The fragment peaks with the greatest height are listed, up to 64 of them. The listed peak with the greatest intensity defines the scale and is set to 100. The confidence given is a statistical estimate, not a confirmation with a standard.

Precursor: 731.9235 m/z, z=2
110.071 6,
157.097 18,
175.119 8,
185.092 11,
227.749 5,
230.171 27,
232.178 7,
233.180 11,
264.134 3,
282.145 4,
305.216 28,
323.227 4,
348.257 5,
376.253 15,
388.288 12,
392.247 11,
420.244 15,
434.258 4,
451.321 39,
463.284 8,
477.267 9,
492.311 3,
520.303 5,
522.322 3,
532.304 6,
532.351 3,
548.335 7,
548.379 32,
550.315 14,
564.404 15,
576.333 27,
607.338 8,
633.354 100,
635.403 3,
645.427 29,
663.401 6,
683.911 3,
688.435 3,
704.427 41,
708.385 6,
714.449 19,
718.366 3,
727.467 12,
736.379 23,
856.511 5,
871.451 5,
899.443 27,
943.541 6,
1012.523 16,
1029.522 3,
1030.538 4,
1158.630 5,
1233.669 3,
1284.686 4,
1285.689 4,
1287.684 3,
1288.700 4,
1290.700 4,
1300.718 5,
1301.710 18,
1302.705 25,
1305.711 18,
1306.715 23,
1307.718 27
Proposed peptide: (tmtpro)-SQSEYLK(tmtpro) (high, 99%)
Mods: a TMTpro tag on the N-terminus and a TMTpro tag on K7 | Molecular formula: C53[13C]14H109N11[15N]4O20 | Theoretical neutral mass: 1461.8324 Da | Precursor mass error: +0.0 ppm | Bond coverage: 6 of 6 | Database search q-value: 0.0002 | Species: Homo sapiens | Measured neutral mass: 1461.832 Da
Assignments: 451.321 is y1, 564.404 is y2, 727.467 is y3, 856.511 is y4, 943.541 is y5, 392.247 is b1, 520.303 is b2, 607.338 is b3, 736.379 is b4, 899.443 is b5, 1012.523 is b6, 420.244 is y4-NH3++, 718.366 is b4-H2O, 492.311 is a2, 708.385 is a4, 871.451 is a5, 305.216 is intact tag

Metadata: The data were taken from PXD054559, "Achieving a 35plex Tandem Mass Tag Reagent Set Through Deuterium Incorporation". Taxonomy: Homo sapiens. Sample details: material: cells. Protease for the digest: trypsin. The peptide ions were fragmented by HCD.